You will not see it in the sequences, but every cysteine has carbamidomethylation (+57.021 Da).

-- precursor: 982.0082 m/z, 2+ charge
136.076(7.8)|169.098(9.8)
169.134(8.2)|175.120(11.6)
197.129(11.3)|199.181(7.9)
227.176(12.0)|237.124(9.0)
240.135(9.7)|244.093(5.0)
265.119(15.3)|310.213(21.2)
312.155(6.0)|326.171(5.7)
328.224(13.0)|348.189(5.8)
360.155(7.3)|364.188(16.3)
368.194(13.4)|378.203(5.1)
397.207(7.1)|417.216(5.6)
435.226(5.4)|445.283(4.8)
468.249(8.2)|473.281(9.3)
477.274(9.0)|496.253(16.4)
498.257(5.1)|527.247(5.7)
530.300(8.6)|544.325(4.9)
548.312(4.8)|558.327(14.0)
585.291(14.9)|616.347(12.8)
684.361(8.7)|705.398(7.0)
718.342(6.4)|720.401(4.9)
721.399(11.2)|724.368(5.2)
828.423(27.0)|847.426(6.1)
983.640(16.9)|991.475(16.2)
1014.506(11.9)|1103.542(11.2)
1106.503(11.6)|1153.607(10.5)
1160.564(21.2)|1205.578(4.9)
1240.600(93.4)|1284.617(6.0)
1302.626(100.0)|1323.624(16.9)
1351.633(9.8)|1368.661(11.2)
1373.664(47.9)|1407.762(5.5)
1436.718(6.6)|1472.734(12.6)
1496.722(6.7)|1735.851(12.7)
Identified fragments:
1302.626  y12
1373.664  y13
310.213  b3-H2O
364.188  internal TYV
991.475  y9
585.291  y5
328.224  b3
1472.734  y14
227.176  b2
1106.503  y10
473.281  b4-H2O
477.274  internal LTYV
684.361  y6
199.181  a2
136.076  imm(Y)
397.207  y3
847.426  y7
1284.617  y12-H2O
312.155  internal PVD
435.226  internal TYVA
498.257  y4
378.203  internal LTY
1205.578  y11
Best match: LLTYVAPVDGSYVSTSYK
Estimated confidence: confident, 99%
PTMs: none | Monoisotopic mass: 1961.9986 Da | Mass error: +1.6 ppm | Intensity explained: 42% | Cleavages seen: 13 of 17 | Protein: Glycyl-glycine endopeptidase ALE-1 (SRIMR7_10000, A0ABY3YWP4) | Taxon: Streptomyces rimosus | Precursor neutral mass: 1962.002 Da

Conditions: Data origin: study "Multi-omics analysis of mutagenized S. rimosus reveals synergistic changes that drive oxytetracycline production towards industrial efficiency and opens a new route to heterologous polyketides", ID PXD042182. Organism of origin: Streptomyces rimosus subsp. rimosus. Sample conditions: material: cells. Protein cleavage by trypsin. These spectra were measured on Q Exactive HF. The peak lists were processed by MaxQuant, which moves fragments of known charge to their 1+ m/z.